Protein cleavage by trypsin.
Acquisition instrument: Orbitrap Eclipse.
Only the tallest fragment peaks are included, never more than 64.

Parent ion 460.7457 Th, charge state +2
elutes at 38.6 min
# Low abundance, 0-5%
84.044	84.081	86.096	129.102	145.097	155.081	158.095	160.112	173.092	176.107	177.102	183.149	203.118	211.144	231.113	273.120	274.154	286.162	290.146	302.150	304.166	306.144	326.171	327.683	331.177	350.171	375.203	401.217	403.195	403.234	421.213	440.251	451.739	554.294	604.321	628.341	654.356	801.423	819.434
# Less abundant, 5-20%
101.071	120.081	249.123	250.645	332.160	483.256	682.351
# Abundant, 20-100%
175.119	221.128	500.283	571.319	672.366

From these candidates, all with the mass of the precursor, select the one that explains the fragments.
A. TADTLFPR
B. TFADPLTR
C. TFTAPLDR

(C)
b and y ions with a match: 3 for A, 4 for B and 12 for C.

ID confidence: 0.99
Assignments:
86.10 imm L/I
120.08 imm F
145.10 int(TA-CO)
155.08 int(TA-H2O)
158.10 y1-NH3
173.09 int(TA)
175.12 y1
183.15 int(PL-CO)
211.14 int(PL)
221.13 a2
231.11 b2-H2O
249.12 b2
250.65 y4^2+
273.12 y2-NH3
286.16 y5^2+
290.15 y2
326.17 int(PLD)
327.68 y6-H2O^2+
332.16 b3-H2O
350.17 b3
401.22 y7-H2O^2+
403.20 b4-H2O
403.23 y3
421.21 b4
451.74 parent-H2O^2+
483.26 y4-NH3
500.28 y4
554.29 y5-NH3
571.32 y5
654.36 y6-H2O
672.37 y6
801.42 y7-H2O
819.43 y7